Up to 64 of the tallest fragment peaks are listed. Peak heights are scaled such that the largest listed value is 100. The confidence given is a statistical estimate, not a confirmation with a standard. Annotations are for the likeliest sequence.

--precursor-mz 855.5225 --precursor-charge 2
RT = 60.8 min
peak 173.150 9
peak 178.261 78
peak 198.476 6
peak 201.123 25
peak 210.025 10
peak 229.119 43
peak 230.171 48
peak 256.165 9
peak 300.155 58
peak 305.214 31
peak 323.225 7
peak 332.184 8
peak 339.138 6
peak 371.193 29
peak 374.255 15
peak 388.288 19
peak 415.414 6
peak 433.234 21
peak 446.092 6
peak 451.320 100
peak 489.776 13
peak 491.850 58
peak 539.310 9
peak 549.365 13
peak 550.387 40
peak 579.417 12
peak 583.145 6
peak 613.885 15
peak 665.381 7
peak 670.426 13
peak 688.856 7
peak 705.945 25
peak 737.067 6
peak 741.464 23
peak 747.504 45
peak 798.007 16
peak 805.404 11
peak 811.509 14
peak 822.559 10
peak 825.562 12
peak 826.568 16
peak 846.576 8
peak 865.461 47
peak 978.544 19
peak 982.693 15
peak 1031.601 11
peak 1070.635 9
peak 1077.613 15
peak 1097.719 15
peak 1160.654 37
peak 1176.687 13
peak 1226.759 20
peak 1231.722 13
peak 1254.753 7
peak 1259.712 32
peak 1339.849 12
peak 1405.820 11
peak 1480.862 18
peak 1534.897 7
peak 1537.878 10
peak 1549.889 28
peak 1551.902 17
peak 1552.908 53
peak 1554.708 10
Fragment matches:
  451.32 y1
  550.39 y2
  982.69 y3
  1097.72 y4
  1226.76 y5
  613.89 y5^2
  1339.85 y6
  670.43 y6^2
  705.95 y7^2
  741.46 y8^2
  798.01 y9^2
  229.12 b2
  300.16 b3
  371.19 b4
  1160.65 b8
  1259.71 b9
  201.12 a2
  1231.72 a9
  256.17 internal LAA
  305.21 tag ion
Plausible peptides:
  DLAALEDK[TMTpro]VK[TMTpro] [99%]
Elemental formula: C64[13C]14H134N14[15N]4O23
Share of listed intensity explained: 43%
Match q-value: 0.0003
Stretches of unproven order: none

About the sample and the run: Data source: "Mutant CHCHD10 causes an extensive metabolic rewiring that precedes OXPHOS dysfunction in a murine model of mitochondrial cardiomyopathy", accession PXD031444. The sample was prepared from Mus musculus. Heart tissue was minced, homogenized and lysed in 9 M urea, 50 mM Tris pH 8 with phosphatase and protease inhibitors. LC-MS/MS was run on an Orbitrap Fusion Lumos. The sample: material: heart. The proteins had been digested by trypsin. Mass spectrometer: Orbitrap Fusion Lumos. Fragmentation method: HCD.